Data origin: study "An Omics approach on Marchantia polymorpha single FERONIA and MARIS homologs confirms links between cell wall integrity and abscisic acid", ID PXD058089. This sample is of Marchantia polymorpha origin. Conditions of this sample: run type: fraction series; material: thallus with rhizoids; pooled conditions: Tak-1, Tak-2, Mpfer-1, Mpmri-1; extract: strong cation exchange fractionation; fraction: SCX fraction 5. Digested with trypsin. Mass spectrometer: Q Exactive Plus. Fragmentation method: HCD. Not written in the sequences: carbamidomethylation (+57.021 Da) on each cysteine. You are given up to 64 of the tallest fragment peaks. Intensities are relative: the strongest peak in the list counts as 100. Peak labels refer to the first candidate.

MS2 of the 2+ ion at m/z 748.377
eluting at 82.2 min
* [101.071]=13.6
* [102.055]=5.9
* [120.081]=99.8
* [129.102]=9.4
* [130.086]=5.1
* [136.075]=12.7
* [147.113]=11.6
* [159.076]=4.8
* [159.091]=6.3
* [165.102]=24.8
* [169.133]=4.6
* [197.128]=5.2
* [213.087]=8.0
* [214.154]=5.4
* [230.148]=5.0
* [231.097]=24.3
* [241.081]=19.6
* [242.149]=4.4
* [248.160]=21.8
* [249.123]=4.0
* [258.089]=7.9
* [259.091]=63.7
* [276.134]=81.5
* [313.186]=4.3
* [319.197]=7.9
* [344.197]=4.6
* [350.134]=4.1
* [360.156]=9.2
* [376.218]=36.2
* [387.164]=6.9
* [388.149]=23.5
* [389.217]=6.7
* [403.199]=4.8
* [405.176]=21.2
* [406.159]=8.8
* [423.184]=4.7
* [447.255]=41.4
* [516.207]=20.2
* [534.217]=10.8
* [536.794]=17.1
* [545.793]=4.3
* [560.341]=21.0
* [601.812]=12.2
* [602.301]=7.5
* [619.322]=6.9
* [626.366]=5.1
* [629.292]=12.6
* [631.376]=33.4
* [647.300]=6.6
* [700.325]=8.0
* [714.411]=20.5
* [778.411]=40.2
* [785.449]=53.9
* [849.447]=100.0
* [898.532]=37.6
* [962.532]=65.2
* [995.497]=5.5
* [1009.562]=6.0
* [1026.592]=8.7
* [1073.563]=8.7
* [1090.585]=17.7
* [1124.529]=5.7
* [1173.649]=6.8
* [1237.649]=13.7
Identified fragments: 147.113 y1; 248.160 y2; 319.197 y3; 376.218 y4; 447.255 y5; 560.341 y6; 631.376 y7; 778.411 y8; 849.447 y9; 962.532 y10; 1090.585 y11; 545.793 y11^2+; 1237.649 y12; 259.091 b2; 406.159 b3; 534.217 b4; 647.300 b5; 129.102 y1-18; 130.086 y1-17; 230.148 y2-18; 714.411 y8-64; 785.449 y9-64; 898.532 y10-64; 1026.592 y11-64; 1073.563 y11-17; 536.794 y11-18^2+; 241.081 b2-18; 388.149 b3-18; 516.207 b4-18; 629.292 b5-18; 700.325 b6-18; 102.055 a1; 231.097 a2; 214.154 internal QL-28; 242.149 internal QL; 276.134 internal FQ; 313.186 internal QLA; 387.164 internal EFQ-18; 389.217 internal FQL; 403.199 internal LAM[+15.9949]A; 405.176 internal EFQ; 101.071 immonium Q; 120.081 immonium F
Leading candidate: EEFQLAM[+15.9949]ALAGATK [very high, 99%]
PTMs: oxidation on M7
Formula: C65H106N16O22S
Theoretical neutral mass: 1494.7388 Da
Bond coverage: 12 of 13
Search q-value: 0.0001
Order not shown by the fragments: none